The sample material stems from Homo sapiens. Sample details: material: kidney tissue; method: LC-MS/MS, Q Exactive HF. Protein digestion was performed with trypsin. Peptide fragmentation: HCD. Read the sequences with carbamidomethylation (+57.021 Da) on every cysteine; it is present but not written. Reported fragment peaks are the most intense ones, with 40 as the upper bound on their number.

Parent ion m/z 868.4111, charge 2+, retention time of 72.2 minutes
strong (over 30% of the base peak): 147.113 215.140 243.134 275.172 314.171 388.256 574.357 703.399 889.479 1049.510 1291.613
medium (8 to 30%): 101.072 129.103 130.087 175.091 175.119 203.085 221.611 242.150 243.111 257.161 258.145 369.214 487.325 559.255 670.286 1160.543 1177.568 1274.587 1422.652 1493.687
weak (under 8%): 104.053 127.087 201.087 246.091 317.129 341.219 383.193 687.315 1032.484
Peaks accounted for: 147.113 (y1) | 275.172 (y2) | 388.256 (y3) | 487.325 (y4) | 574.357 (y5) | 703.399 (y6) | 889.479 (y7) | 1049.510 (y8) | 1177.568 (y9) | 1291.613 (y10) | 1422.652 (y11) | 1493.687 (y12) | 243.134 (b2) | 314.171 (b3) | 559.255 (b5) | 687.315 (b6) | 129.103 (y1-H2O) | 130.087 (y1-NH3) | 257.161 (y2-H2O) | 258.145 (y2-NH3) | 1032.484 (y8-NH3) | 1160.543 (y9-NH3) | 1274.587 (y10-NH3) | 670.286 (b6-NH3) | 215.140 (a2) | 175.091 (AM-CO internal) | 201.087 (EA internal) | 203.085 (AM internal) | 242.150 (LQ internal) | 243.111 (NQ internal) | 246.091 (MN internal) | 317.129 (AMN internal) | 341.219 (VLQ internal) | 101.072 (Imm-Q) | 104.053 (Imm-M)
Possible sequences:
1) LEAMNQCWESVLQK: high, 99%
Modifications: only the fixed ones | Precursor error: +0.4 ppm | Bonds covered: 12 of 13 | Protein match: Microtubule-actin cross-linking factor 1, isoforms 6/7 (MACF1, O94854) | Position in protein: 2433-2446 | Taxon: Homo sapiens | Measured neutral mass: 1734.808 Da | Order not fixed by the main ion series: L1-E2